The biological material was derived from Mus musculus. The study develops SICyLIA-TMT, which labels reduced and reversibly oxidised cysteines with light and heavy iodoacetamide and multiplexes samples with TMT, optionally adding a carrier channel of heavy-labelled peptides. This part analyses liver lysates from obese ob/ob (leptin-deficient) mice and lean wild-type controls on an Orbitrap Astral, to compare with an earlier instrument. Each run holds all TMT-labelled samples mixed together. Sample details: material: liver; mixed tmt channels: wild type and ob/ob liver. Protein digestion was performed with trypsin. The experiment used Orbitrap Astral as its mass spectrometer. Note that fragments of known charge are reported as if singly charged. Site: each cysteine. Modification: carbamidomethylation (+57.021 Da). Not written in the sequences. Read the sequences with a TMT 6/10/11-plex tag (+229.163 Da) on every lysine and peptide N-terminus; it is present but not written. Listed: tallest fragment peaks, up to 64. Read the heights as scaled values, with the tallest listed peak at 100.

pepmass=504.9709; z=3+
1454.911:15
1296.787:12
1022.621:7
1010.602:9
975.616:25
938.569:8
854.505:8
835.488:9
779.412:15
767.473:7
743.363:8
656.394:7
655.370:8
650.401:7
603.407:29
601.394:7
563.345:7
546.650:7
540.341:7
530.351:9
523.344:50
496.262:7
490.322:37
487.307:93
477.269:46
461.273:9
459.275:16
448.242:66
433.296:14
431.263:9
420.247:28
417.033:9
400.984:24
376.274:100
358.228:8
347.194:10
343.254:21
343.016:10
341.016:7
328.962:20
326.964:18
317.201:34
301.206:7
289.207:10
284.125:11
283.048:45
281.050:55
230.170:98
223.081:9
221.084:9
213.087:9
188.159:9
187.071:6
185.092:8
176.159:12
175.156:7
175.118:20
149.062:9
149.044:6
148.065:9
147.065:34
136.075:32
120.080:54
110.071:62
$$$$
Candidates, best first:
  LFIYSHFK (probable)
Calculated monoisotopic mass: 1511.8906 Da | Error: +0.2 ppm | Bonds covered: 5 of 7 | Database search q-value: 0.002 | Taxon: Mus musculus
Peak labels: y1 (376.274), y2 (523.344), b1 (343.254), b2 (490.322), b3 (603.407), b5-H2O (835.488), H immonium (110.071), F immonium (120.080), Y immonium (136.075), tag ion (230.170)